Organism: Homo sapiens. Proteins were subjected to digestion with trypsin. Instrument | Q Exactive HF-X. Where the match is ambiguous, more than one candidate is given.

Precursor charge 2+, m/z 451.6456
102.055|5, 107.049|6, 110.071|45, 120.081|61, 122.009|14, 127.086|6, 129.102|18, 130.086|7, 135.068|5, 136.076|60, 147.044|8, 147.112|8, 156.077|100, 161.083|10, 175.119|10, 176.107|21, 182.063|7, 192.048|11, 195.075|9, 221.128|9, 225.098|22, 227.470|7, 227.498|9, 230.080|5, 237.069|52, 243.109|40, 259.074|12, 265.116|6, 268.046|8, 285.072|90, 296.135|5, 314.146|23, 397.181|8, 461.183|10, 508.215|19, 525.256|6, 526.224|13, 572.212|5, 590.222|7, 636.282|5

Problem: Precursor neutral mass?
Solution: Take the m/z, subtract 1.00728, multiply what remains by 2, and you get 901.277 Da.

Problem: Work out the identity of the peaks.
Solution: 102.055 [imm(E)], 110.071 [imm(H)], 122.009 [a1], 136.076 [imm(Y)], 156.077 [y1], 225.098 [y2-H2O], 243.109 [y2], 285.072 [a2], 296.135 [y3-H2O], 314.146 [y3], 397.181 [y4-CH4SO], 461.183 [y4], 526.224 [y5-CH4SO], 572.212 [y5-H2O], 590.222 [y5]

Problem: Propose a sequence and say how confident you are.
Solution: C(mmts)YEM(ox)ASH
Chance of being right: 99%

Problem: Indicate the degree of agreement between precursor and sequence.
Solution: The error is -0.2 ppm relative to the theoretical m/z of 451.6457.

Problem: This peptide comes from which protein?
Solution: Profilin-1 (PFN1, P07737), residues 128 to 134.